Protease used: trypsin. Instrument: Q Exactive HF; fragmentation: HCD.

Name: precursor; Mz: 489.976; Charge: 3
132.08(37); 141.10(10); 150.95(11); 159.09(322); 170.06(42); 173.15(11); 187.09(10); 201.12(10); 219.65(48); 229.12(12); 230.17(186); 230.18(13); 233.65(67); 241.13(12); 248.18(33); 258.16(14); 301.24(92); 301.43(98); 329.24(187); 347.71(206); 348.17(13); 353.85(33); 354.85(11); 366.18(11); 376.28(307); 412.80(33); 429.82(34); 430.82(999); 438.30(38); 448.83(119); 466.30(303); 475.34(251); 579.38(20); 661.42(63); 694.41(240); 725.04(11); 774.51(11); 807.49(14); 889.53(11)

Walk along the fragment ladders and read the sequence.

The precursor at m/z 489.976 with charge 3+ has a neutral mass of 1466.906 Da.

y-ion ladder, read starting at the C-terminus, from H2O plus a proton (19.018):
y1 376.28: +357.26 = K(+229.16)
y2 475.34: +99.06 = V
y3 661.42: +186.08 = W
y4 774.51: +113.09 = L/I
y5 889.53: +115.02 = D
Delta (MH+ - last y): 578.38 = residues not identified by this step

b-ion ladder, read starting at the N-terminus, from a single proton (1.007):
b1 329.24: +328.23 = V with the terminal +229.16
b2 466.30: +137.06 = H
b3 579.38: +113.08 = L/I
b4 694.41: +115.03 = D
b5 807.49: +113.08 = L/I
Subtract the last b ion from the whole peptide (MH+, less water): 642.41 = residues not identified by this step

The spectrum matches (tmt)-VHLDLWVK(tmt), whose calculated mass is 1466.902 Da. The mass differences alone cannot distinguish L from I.

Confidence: 99%
Fragment annotation: 159.09 immonium W, 201.12 int(LD-28), 229.12 int(LD), 230.17 cleaved tag, 233.65 b_2^2, 301.24 a_1, 329.24 b_1, 347.71 b_4^2, 366.18 int(HLD), 376.28 y_1, 438.30 a_2, 466.30 b_2, 475.34 y_2, 579.38 b_3, 661.42 y_3, 694.41 b_4, 774.51 y_4, 807.49 b_5, 889.53 y_5